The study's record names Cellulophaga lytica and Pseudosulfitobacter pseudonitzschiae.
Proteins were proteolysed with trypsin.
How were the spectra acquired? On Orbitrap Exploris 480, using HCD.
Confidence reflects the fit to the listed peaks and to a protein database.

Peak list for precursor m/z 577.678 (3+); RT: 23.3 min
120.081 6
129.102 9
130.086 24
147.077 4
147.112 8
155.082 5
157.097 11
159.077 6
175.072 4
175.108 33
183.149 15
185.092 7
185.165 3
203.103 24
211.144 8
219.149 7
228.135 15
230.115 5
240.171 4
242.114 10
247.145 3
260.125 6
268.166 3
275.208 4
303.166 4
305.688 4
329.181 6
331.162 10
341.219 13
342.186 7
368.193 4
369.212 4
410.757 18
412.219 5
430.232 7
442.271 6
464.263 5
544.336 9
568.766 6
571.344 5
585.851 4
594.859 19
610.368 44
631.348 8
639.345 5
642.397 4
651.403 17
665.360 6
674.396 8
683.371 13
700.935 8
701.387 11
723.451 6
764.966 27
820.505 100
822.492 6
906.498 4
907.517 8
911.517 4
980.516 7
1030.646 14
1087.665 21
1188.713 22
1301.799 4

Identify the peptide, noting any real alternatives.
TTGAVITGPIPLPTHKK
Certainty: high, 99%
Alternatives: none found

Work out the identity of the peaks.
129.102 -> y_1-H2O | 130.086 -> y_1-NH3 | 147.112 -> y_1 | 155.082 -> int. GP | 159.077 -> int. TG | 175.108 -> a_2 | 183.149 -> int. PI-CO | 185.092 -> b_2-H2O | 203.103 -> b_2 | 211.144 -> int. PI | 228.135 -> int. GAV | 230.115 -> int. TGA | 242.114 -> b_3-H2O | 260.125 -> b_3 | 268.166 -> int. GPI | 275.208 -> y_2 | 303.166 -> a_4 | 305.688 -> y_5^2 | 329.181 -> int. TGAV | 331.162 -> b_4 | 341.219 -> int. GAVI | 369.212 -> int. ITGP | 410.757 -> y_7^2 | 412.219 -> b_5-H2O | 430.232 -> b_5 | 464.263 -> int. PTHK | 544.336 -> y_10^2 | 585.851 -> y_11-H2O^2 | 594.859 -> y_11^2 | 610.368 -> y_5 | 642.397 -> y_12-H2O^2 | 651.403 -> y_12^2 | 674.396 -> int. PLPTHK | 683.371 -> b_8-H2O | 700.935 -> y_13^2 | 701.387 -> b_8 | 723.451 -> y_6 | 764.966 -> y_15^2 | 820.505 -> y_7 | 911.517 -> b_10 | 1030.646 -> y_9 | 1087.665 -> y_10 | 1188.713 -> y_11 | 1301.799 -> y_12

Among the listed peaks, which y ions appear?
y1, y2, y5, y6, y7, y9, y10, y11, y12, y13 and y15.

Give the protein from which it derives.
Small ribosomal subunit protein uS10 (rpsJ, F0REZ1, Cellulophaga lytica), residues 30 to 46.